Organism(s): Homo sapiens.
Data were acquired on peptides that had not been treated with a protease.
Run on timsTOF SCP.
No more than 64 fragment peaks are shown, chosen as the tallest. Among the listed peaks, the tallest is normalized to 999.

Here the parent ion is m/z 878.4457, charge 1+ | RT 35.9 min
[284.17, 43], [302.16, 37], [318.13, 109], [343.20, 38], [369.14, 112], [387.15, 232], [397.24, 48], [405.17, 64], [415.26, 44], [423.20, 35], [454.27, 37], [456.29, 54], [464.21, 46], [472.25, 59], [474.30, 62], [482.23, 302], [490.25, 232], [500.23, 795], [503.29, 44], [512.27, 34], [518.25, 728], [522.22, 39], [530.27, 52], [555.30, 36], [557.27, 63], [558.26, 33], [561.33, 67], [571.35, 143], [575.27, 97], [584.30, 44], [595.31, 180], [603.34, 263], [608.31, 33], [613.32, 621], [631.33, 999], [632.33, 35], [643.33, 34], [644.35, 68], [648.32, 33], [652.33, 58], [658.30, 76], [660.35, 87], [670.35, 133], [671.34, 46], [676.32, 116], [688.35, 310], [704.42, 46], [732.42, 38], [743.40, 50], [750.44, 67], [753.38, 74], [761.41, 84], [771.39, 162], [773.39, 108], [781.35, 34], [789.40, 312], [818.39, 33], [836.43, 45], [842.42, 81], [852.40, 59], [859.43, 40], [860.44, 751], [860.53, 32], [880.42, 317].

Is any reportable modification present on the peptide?
No, none to report.

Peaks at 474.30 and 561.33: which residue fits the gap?
A difference of 87.03 is observed; it matches serine (S), residue mass 87.03.

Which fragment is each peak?
y5 (474.30); y6 (561.33); b3 (318.13); b4 (405.17); b5 (518.25); b6 (631.33); b7 (688.35); b8 (789.40); y4-H2O (343.20); y5-H2O (456.29); b4-H2O (387.15); b5-H2O (500.23); b6-H2O (613.32); b7-H2O (670.35); b8-H2O (771.39); a5 (490.25); a6 (603.34); a7 (660.35); a8 (761.41); p-H2O (860.44); int. TSLI (415.26); b6 iso1 (632.33); b7-H2O iso1 (671.34)

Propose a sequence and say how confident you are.
1. SETSLIGTA, 99%

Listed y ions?
y5 and y6.

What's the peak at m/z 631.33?
m/z 631.33 is assigned as b6, that is, the first 6 residues (SETSLI), charge 1+.

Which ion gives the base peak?
m/z 631.33 is identified as b6, representing the first 6 residues (SETSLI), charge 1+.

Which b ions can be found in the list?
b3, b4, b5, b6, b7 and b8.